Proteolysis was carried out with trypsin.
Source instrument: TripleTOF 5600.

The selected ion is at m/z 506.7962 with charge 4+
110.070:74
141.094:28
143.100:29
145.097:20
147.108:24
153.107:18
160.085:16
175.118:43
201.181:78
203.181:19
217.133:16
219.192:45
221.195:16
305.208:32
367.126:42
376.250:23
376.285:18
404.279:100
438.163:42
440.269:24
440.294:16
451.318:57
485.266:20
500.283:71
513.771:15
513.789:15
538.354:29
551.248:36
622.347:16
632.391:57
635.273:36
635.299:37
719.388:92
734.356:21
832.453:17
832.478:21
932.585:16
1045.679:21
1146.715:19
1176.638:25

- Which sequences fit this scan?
  [iTRAQ8plex]-AVEDIHGLFSLSK[iTRAQ8plex] (confidence 0.99)

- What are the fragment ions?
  {"110.07": "imm(H)", "376.25": "b1", "451.32": "y1", "485.27": "b6 2+", "513.77": "b7 2+", "538.35": "y2", "719.39": "b4", "832.48": "b5"}